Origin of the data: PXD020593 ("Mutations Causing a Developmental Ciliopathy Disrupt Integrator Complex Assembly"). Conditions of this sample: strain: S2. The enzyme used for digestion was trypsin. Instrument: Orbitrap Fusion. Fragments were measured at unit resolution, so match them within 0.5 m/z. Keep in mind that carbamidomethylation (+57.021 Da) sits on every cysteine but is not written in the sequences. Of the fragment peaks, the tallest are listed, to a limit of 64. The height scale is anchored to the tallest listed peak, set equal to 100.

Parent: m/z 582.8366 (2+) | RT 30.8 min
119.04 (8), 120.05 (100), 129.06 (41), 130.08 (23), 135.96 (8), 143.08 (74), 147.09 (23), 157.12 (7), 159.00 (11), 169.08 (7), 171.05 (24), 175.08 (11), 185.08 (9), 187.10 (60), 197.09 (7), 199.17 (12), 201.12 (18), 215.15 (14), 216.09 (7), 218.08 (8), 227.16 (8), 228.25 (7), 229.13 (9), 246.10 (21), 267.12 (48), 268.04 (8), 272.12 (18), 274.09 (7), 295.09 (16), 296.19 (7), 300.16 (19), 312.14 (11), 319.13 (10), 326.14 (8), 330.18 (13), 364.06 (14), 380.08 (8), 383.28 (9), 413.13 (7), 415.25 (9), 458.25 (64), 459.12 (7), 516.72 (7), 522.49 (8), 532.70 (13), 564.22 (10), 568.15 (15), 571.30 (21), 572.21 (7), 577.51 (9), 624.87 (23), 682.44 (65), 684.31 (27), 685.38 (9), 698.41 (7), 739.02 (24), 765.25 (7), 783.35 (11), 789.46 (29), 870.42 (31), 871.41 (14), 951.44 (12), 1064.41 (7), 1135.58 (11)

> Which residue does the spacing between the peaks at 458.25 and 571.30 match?
It works out to 113.05, which fits leucine or isoleucine (L/I) (residue mass 113.08).

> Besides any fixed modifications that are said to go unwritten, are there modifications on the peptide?
Negative.

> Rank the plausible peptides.
FFSVLLPDVK [99%]

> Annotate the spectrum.
147.09: y(1), 246.10: y(2), 458.25: y(4), 571.30: y(5), 684.31: y(6), 783.35: y(7), 870.42: y(8), 295.09: b(2), 129.06: y(1)-H2O, 229.13: y(2)-NH3, 364.06: b(3)-H2O, 267.12: a(2), 459.12: y(4) isotope, 572.21: y(5) isotope, 685.38: y(6) isotope, 871.41: y(8) isotope

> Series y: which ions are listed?
y1, y2, y4, y5, y6, y7 and y8.

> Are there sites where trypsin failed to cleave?
Count: 0.

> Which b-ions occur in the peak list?
b2.